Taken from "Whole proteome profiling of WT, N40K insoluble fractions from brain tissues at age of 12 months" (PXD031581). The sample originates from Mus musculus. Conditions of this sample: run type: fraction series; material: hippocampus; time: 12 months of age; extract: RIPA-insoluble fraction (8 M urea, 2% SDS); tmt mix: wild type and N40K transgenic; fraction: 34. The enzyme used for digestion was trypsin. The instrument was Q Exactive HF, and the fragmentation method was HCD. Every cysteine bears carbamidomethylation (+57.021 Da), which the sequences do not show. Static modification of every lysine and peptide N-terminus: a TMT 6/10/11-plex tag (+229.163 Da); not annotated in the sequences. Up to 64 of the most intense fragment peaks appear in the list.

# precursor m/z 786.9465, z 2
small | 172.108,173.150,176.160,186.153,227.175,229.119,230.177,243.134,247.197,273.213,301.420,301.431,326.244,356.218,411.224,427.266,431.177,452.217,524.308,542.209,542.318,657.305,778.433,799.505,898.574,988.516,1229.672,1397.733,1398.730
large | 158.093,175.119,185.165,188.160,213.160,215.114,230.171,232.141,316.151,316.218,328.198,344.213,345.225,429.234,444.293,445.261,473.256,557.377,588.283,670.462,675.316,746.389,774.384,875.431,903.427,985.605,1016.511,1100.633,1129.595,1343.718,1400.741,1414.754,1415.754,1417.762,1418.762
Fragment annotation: [(158.093, "y1-NH3"), (175.119, "y1"), (185.165, "int(LV-CO)"), (213.160, "int(LV)"), (215.114, "y2-NH3"), (227.175, "int(LL)"), (229.119, "int(VE)"), (230.171, "cleaved tag"), (232.141, "y2"), (243.134, "int(EL)"), (316.151, "int(SVE)"), (316.218, "a1"), (326.244, "int(LLV)"), (328.198, "y3-NH3"), (344.213, "b1"), (345.225, "y3"), (356.218, "int(ELL)"), (427.266, "y4-NH3"), (429.234, "int(SVEL)"), (431.177, "int(EDSV)"), (444.293, "y4"), (445.261, "a2"), (473.256, "b2"), (557.377, "y5"), (588.283, "b3"), (657.305, "b4-H2O"), (670.462, "y6"), (675.316, "b4"), (746.389, "a5"), (774.384, "b5"), (778.433, "parent-NH3 2+"), (799.505, "y7"), (875.431, "a6"), (898.574, "y8"), (903.427, "b6"), (985.605, "y9"), (988.516, "a7"), (1016.511, "b7"), (1100.633, "y10"), (1129.595, "b8"), (1229.672, "y11")]
Likeliest peptide: NEDSVELLVLGR
Chance of being right: 99%
Modifications: only the fixed ones
Theoretical neutral mass: 1571.8722 Da
Mass error: +4.0 ppm
Backbone bonds with an ion: 11 of 11
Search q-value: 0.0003
Species: Mus musculus
Observed mass: 1571.878 Da